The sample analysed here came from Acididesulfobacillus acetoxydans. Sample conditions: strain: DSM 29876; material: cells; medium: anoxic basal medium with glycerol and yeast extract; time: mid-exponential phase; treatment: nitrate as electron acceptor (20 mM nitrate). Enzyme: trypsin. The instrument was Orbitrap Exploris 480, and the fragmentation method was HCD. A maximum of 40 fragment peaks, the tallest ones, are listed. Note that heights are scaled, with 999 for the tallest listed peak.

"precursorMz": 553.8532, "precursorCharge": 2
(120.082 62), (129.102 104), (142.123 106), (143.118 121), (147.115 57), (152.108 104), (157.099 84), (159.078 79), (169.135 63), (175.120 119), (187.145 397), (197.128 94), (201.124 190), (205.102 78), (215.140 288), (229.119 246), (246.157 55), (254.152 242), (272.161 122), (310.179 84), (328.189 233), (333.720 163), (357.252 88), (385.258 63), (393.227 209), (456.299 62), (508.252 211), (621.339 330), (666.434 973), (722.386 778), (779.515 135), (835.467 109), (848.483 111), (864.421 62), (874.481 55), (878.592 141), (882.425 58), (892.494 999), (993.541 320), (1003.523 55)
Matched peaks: {"y1": 175.120, "y3": 385.258, "y4": 456.299, "y6": 666.434, "y6++": 333.720, "y7": 779.515, "y8": 878.592, "b2": 229.119, "b3": 328.189, "b3-H2O": 310.179, "a2": 201.124}
Call: EVVLPLAPLR
Confidence: very high
Modifications: none; Share of listed intensity explained: 31%; Cleavages seen: 6 of 9; Neutral mass: 1105.692 Da; Residues whose order the peaks leave open: E1-V2, P5-L6, P8-L9
Probably co-isolated: LTGLTLDFAR (2+, m/z 553.82): b2 215.140, y2 246.157, b3 272.161, y3 393.227, y4 508.252, y5 621.339, y6 722.386, y7 835.467, y8 892.494, y9 993.541